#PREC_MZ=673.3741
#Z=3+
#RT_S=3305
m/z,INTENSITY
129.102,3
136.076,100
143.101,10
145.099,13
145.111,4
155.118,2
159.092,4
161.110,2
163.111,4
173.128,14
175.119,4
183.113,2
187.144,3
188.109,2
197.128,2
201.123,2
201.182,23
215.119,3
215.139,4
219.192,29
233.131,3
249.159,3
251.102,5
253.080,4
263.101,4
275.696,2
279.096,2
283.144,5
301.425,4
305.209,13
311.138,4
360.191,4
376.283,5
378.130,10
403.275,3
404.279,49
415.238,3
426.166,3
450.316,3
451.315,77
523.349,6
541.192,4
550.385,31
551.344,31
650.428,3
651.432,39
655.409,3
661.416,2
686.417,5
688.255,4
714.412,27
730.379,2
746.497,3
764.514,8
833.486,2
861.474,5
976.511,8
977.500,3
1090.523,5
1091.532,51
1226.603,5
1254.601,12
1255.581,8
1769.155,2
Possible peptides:
1. [+304.2054]-VFYFDDYLTVK[+304.2054] [confident]
PTMs: an iTRAQ 8-plex tag on the N-terminus and an iTRAQ 8-plex tag on K11
Precursor mass error: -0.9 ppm
Explained intensity: 77%
Cleavages seen: 10 of 10
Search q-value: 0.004
Source protein: type I protein arginine methyltransferase (C7M84_000925, A0A423TV72)
Protein positions: 287-297
Peptide ends: one end was not made by the enzyme
Peak annotations:
* 136.076 = imm Y
* 451.315 = y1
* 1091.532 = b6
* 404.279 = b1
* 651.432 = y3
* 551.344 = b2
* 550.385 = y2
* 714.412 = b3
* 173.128 = internal-TV-CO
* 305.209 = intact tag
* 1254.601 = b7
* 378.130 = internal-FDD
* 764.514 = y4
* 976.511 = b5
* 523.349 = a2
* 283.144 = internal-FY-CO
* 1226.603 = a7
* 861.474 = b4
* 686.417 = a3
* 376.283 = a1
* 251.102 = internal-DY-CO
* 215.139 = internal-LT
* 311.138 = internal-FY
* 263.101 = internal-FD
* 541.192 = internal-YFDD
* 187.144 = internal-LT-CO
* 426.166 = internal-YFD
* 746.497 = y4-H2O
* 197.128 = internal-LT-H2O
* 833.486 = a4
* 201.123 = internal-TV
* 275.696 = y2++
* 279.096 = internal-DY
* 183.113 = internal-TV-H2O

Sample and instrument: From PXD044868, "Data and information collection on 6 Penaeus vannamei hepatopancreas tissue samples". The biological source of the sample is Penaeus vannamei. The sample was digested using trypsin. The measurements were made on Q Exactive HF.